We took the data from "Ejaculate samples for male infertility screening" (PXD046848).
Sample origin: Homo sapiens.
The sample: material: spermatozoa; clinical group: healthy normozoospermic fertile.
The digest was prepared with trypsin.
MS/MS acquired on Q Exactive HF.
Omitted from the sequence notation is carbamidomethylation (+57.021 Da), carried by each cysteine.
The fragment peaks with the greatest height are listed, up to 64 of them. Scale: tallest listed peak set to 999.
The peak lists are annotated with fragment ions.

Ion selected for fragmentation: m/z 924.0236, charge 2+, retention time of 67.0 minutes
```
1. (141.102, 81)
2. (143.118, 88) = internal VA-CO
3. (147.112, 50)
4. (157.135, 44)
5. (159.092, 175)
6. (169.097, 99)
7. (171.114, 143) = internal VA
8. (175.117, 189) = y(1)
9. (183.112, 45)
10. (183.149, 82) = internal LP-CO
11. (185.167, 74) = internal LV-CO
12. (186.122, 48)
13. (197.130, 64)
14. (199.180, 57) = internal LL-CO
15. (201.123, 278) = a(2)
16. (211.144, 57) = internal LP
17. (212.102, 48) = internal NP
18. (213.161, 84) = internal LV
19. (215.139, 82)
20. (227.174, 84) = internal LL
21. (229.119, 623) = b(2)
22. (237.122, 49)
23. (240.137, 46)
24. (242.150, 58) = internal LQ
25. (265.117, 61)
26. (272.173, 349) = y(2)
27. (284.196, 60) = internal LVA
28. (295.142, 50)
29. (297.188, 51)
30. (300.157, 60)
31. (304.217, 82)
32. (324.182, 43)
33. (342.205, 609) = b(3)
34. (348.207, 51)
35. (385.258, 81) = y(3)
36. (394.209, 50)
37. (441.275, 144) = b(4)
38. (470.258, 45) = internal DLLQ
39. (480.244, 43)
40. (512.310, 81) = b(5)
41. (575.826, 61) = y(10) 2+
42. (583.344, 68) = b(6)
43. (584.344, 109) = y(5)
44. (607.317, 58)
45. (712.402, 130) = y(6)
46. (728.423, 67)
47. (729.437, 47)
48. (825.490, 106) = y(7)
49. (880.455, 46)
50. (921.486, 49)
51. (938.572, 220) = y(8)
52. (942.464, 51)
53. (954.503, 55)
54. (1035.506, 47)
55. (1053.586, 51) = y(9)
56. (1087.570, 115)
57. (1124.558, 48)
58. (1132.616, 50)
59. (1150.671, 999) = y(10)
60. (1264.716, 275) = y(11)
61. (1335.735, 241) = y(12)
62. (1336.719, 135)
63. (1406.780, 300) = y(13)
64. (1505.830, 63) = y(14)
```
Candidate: DLLVAANPDLLQQALPR 0.99
Modified residues: none
Formula: C82H139N23O25
Monoisotopic mass: 1846.0312 Da
Explained intensity: 74%
Bond coverage: 14 of 16
Neutral mass: 1846.033 Da